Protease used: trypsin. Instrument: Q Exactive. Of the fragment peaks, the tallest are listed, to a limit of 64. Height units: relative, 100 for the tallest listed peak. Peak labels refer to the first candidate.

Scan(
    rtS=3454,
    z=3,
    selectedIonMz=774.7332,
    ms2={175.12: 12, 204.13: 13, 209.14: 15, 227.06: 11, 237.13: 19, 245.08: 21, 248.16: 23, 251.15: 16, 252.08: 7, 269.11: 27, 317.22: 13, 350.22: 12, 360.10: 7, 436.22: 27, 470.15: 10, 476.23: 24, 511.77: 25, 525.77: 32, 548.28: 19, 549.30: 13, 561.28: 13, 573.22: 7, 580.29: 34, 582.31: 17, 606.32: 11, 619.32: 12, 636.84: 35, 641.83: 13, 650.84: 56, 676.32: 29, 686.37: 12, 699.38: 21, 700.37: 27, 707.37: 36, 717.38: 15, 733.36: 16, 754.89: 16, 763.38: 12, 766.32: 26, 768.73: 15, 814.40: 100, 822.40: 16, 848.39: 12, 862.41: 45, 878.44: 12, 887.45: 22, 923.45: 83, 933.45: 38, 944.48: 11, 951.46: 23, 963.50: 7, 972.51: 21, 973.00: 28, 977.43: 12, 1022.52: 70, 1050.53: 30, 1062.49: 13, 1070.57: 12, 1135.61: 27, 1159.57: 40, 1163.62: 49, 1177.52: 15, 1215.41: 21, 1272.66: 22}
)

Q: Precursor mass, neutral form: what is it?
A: 2321.178 Da, where the mass equals 3 times (m/z − 1.00728).

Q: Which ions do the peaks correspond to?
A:
248.16  y(2)
436.22  y(4)
549.30  y(5)
606.32  y(6)
707.37  y(7)
822.40  y(8)
923.45  y(9)
1022.52  y(10)
511.77  y(10)²⁺
1159.57  y(11)
580.29  y(11)²⁺
1272.66  y(12)
636.84  y(12)²⁺
686.37  y(13)²⁺
754.89  y(14)²⁺
699.38  b(6)
814.40  b(7)
951.46  b(8)
476.23  b(8)²⁺
1050.53  b(9)
525.77  b(9)²⁺
1163.62  b(10)
582.31  b(10)²⁺
650.84  b(11)²⁺
700.37  b(12)²⁺
887.45  b(16)²⁺
972.51  b(18)²⁺
933.45  b(8)-H2O
641.83  b(11)-H2O²⁺
878.44  b(16)-H2O²⁺
963.50  b(18)-H2O²⁺
1135.61  a(10)
768.73  p-H2O³⁺
209.14  int(HV-CO)
237.13  int(HV)
251.15  int(LH)
350.22  int(HVL)

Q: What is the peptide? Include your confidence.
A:
1. IKADRDN[+0.9840]HVLHVTDTGIGMTK	probable, 95%

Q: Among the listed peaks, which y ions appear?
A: y2, y4, y5, y6, y7, y8, y9, y10, y11, y12, y13 and y14.

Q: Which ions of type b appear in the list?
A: b6, b7, b8, b9, b10, b11, b12, b16 and b18.

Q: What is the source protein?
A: HSP90B (MEDL_30204, A0A8S3S5L7), residues 138 to 158.

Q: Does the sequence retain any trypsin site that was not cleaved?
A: The number of missed sites is 2: after K2 and R5.